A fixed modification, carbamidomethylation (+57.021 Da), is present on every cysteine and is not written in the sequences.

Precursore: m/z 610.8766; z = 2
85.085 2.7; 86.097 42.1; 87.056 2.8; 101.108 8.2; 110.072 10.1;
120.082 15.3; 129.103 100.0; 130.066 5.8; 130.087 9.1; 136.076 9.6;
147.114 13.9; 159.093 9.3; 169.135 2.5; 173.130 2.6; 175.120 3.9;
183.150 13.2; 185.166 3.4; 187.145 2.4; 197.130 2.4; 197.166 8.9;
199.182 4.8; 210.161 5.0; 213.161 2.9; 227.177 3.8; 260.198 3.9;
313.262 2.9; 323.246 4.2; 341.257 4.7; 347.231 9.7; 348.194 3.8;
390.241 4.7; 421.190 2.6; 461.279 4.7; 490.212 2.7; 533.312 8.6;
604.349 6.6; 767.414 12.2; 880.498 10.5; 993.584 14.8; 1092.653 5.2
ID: KVIIYAWSIK (almost certain)
Modified residues: none; Elemental formula: C61H97N13O13; Precursor mass error: +4.7 ppm; Explained intensity: 80%; Organism: Plasmodium falciparum
Peak annotations: y1 (147.114), y2 (260.198), y3 (347.231), y4 (533.312), y5 (604.349), y6 (767.414), y7 (880.498), y8 (993.584), y9 (1092.653), b3 (341.257), y1-H2O (129.103), y1-NH3 (130.087), b2-H2O (210.161), b3-H2O (323.246), a1 (101.108), a3 (313.262), int. VI-CO (185.166), int. II-CO (199.182), int. VI (213.161), int. II (227.177), int. IYA (348.194), int. IIY (390.241), int. YAW (421.190), int. IIYA (461.279), immonium L/I (86.097), immonium Y (136.076), immonium W (159.093)

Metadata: The sample was sourced from Plasmodium falciparum 3D7. Conditions of this sample: strain: 3D7; genotype: PfMed31 HA-tagged; treatment: bait: PfMed31-HA. Digestion of the proteins employed trypsin. Instrument = Q Exactive.